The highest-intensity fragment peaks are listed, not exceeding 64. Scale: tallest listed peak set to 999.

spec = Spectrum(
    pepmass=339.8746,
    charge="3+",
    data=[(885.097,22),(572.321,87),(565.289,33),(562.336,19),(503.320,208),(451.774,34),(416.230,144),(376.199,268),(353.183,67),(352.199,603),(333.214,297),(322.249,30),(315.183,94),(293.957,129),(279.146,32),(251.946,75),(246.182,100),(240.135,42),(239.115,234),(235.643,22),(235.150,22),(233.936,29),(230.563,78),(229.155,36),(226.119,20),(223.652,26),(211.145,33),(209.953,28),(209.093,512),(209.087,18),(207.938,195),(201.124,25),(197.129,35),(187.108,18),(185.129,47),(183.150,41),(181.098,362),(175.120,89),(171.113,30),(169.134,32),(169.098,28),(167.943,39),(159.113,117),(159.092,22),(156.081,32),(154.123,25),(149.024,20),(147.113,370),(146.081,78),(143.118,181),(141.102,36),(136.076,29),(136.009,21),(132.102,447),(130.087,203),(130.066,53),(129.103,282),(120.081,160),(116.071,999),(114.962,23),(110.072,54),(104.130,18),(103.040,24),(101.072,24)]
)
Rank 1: KWTVGLSVK
Certainty: very strong, 99%
Calculated monoisotopic mass: 1016.6019 Da
Error: +0.1 ppm
Backbone bonds with an ion: 7 of 8
Source protein: Lysine-rich nucleolar protein 1 (Knop1, Q9Z2Q2)
Order not fixed by the main ion series: K1-W2
Peak labels: y1 at 147.113, y3 at 333.214, y1-H2O at 129.103, y5 at 503.320, y1-NH3 at 130.087, b3 at 416.230, y2 at 246.182, b2 at 315.183, b5 at 572.321, y2-NH3 at 229.155, y4^2 at 223.652, imm(W) at 159.092, y7^3 at 235.150

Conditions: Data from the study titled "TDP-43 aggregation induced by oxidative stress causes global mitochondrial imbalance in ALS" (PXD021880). The material is from Mus musculus. The peptides come from proteins digested with trypsin. Instrument | Q Exactive HF. The peak lists were processed by MaxQuant, which moves fragments of known charge to their 1+ m/z.